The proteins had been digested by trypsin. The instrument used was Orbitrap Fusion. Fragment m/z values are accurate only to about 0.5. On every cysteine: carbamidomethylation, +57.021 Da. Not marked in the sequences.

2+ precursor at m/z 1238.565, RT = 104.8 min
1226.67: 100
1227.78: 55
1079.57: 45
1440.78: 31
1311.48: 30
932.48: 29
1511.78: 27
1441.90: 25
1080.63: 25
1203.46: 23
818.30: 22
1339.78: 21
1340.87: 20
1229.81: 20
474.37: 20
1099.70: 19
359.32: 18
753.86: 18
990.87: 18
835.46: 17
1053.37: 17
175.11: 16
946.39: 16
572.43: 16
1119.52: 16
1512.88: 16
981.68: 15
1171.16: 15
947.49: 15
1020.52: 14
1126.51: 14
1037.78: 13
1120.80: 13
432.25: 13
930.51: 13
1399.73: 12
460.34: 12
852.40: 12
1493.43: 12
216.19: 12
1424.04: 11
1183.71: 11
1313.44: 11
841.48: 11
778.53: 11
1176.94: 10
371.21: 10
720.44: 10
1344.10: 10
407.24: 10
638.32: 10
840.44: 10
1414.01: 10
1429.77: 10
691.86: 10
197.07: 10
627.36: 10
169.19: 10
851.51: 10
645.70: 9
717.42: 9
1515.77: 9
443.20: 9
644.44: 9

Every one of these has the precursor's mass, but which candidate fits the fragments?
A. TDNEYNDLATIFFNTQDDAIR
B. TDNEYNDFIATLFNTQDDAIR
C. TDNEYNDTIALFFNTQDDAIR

Answer: A
Ion matches (b and y): 14 for A, 10 for B and 11 for C.

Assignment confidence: 99%
Annotated peaks: [(1226.67, "y10"), (1227.78, "y10 M+1"), (1079.57, "y9"), (1440.78, "y12"), (932.48, "y8"), (1511.78, "y13"), (1441.90, "y12 M+1"), (1080.63, "y9 M+1"), (1339.78, "y11"), (1340.87, "y11 M+1"), (1229.81, "prec-H2O++"), (474.37, "y4"), (359.32, "y3"), (175.11, "y1"), (1119.52, "b10-H2O"), (1512.88, "y13 M+1"), (432.25, "a4"), (460.34, "b4"), (852.40, "b7"), (717.42, "y6"), (443.20, "b4-NH3")]